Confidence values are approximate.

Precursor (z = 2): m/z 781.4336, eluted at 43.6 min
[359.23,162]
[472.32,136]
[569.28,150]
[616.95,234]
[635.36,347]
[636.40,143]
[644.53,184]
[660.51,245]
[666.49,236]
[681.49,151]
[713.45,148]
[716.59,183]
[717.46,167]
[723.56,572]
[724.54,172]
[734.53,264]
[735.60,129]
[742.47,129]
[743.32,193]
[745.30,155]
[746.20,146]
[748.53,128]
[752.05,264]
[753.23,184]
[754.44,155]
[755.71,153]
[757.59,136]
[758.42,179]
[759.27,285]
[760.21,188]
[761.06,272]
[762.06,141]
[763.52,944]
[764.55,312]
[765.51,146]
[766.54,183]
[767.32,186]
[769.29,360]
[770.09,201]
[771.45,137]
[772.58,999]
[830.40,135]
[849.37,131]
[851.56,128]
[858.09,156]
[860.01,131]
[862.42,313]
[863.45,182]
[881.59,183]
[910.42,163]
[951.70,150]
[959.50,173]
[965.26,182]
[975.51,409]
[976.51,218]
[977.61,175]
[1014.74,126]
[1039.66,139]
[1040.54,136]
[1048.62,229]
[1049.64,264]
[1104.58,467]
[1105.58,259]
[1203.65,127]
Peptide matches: {"ETVKELQVYISPR": "secure"}
Calculated monoisotopic mass: 1560.8512 Da | Precursor error: +1.0 ppm | Intensity explained: 34% | Bonds covered: 9 of 12 | Order taken from the database: E1-T2, S11-R13
Annotated peaks:
  359.23 y3
  472.32 y4
  569.28 b5-H2O
  616.95 y10++
  635.36 y5
  636.40 y5 M+1
  666.49 y11++
  734.53 y6
  735.60 y6 M+1
  772.58 prec-H2O++
  862.42 y7
  863.45 y7 M+1
  910.42 b8-NH3
  975.51 y8
  976.51 y8 M+1
  1104.58 y9
  1105.58 y9 M+1
  1203.65 b10

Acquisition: The biological material was derived from Mus musculus. Recorded for this sample: material: pulmonary artery smooth muscle cells; treatment: hypoxia. The peptides result from digestion with trypsin. Source instrument: Orbitrap Fusion ETD. The fragment scans are low resolution (about ±0.5 m/z).